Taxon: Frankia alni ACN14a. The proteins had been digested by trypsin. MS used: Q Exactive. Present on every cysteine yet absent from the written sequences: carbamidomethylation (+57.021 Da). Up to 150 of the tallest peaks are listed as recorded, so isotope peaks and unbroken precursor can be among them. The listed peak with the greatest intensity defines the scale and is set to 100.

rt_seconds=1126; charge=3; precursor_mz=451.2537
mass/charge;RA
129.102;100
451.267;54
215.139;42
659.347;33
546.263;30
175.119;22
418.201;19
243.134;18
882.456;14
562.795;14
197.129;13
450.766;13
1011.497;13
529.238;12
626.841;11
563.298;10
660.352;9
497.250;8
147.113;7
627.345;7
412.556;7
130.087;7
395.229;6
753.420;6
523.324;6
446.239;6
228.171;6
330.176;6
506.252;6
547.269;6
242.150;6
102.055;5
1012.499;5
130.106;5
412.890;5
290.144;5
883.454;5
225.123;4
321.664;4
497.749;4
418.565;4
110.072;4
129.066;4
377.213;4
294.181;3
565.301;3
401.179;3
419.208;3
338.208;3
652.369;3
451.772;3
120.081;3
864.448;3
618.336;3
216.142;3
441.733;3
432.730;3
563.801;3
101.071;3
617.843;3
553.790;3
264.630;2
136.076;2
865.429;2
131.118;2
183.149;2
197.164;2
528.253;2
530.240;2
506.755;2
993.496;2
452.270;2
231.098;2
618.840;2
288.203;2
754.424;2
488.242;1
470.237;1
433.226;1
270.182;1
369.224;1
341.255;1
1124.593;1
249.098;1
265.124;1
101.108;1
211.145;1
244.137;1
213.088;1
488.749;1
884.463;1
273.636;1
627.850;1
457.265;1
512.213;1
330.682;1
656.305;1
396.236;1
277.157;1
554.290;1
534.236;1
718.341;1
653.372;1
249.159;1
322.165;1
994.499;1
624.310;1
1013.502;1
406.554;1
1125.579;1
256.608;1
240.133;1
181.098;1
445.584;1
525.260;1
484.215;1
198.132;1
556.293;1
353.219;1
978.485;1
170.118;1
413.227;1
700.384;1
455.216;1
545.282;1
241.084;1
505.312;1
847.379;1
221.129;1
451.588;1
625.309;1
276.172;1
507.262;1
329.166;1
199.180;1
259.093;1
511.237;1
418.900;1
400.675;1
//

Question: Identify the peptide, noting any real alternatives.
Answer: VKIEETEKTFK (confidence 99%)

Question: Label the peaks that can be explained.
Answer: 129.102 = y1-H2O+; 882.456 = y7+; 562.795 = y9++; 1011.497 = y8+; 626.841 = y10++; 563.298 = y9++ isotope; 497.250 = y8-H2O++; 147.113 = y1+; 627.345 = y10++ isotope; 130.087 = y1-NH3+; 395.229 = y3+; 753.420 = y6+; 523.324 = y4+; 228.171 = b2+; 506.252 = y8++; 102.055 = E immonium; 1012.499 = y8+ isotope; 130.106 = y1-H2O+ isotope; 883.454 = y7+ isotope; 497.749 = y8-H2O++ isotope; 377.213 = y6++; 294.181 = y2+; 652.369 = y5+; 120.081 = F immonium; 864.448 = y7-H2O+; 618.336 = y10-NH3++; 441.733 = y7++; 432.730 = y7-H2O++; 563.801 = y9++ 2nd isotope; 617.843 = y10-H2O++; 553.790 = y9-H2O++; 865.429 = y7-NH3+; 506.755 = y8++ isotope; 993.496 = y8-H2O+; 618.840 = y10-NH3++ isotope; 754.424 = y6+ isotope; 341.255 = b3+; 1124.593 = y9+; 101.108 = K immonium; 211.145 = b2-NH3+; 884.463 = y7+ 2nd isotope; 627.850 = y10++ 2nd isotope; 396.236 = y3+ isotope; 277.157 = y2-NH3+; 554.290 = y9-H2O++ isotope; 653.372 = y5+ isotope; 994.499 = y8-H2O+ isotope; 1013.502 = y8+ 2nd isotope; 445.584 = precursor-NH3+++; 700.384 = b6+; 505.312 = y4-H2O+; 276.172 = y2-H2O+; 507.262 = y8++ 2nd isotope

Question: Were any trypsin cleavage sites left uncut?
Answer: 2 altogether: after K2 and K8.

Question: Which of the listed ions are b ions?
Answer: b2, b3 and b6.

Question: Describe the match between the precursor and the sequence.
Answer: Taking 451.2538 as the calculated m/z, the error equals -0.2 ppm.

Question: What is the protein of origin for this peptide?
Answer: DNA-directed RNA polymerase subunit beta' (rpoC, Q0RRS9), residues 1040 to 1050.